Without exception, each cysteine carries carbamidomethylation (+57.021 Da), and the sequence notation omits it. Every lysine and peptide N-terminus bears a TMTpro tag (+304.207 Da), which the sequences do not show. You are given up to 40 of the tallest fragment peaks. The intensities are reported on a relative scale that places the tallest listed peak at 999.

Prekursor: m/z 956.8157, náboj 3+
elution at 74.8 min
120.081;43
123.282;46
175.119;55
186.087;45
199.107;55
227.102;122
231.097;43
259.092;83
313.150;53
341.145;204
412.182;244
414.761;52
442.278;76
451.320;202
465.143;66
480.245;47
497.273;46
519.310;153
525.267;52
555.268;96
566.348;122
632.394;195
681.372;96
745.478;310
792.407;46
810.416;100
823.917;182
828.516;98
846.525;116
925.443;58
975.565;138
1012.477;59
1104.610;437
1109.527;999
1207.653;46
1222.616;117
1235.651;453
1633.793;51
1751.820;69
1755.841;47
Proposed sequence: VDIITEEMPENALPSDEDDK
Confidence in the match: 0.99
Modifications: only the fixed ones; Molecular formula: C110[13C]14H200N24[15N]4O46S; Calculated monoisotopic mass: 2867.4243 Da; Precursor error: +0.3 ppm; Matched intensity: 86%; Backbone bonds with an ion: 15 of 19; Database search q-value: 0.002; Source protein: AP-3 complex subunit delta-1 (Ap3d1, O54774); Position in protein: 770-789; Observed mass: 2867.425 Da; Residues whose order the peaks leave open: V1-D2, P9-A12
Peak labels:
186.087 → int. NA
199.107 → int. PE-28
227.102 → int. PE
231.097 → int. TE
259.092 → int. EE
341.145 → int. PEN
412.182 → int. PENA
451.320 → y1
519.310 → b2
525.267 → int. PENAL
555.268 → y7^2+
566.348 → y2
632.394 → b3
681.372 → y3
745.478 → b4
792.407 → y4-18
810.416 → y4
828.516 → b5-18
846.525 → b5
925.443 → y5
975.565 → b6
1012.477 → y6
1104.610 → b7
1109.527 → y7
1207.653 → a8
1222.616 → y8
1235.651 → b8
1633.793 → y12

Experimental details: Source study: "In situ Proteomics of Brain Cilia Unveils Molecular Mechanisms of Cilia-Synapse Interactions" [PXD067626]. Sample: Mus musculus. The sample: extract: streptavidin-enriched biotinylated proteins; fraction: fraction 3. The proteins had been digested by trypsin. Peptides were fragmented with HCD.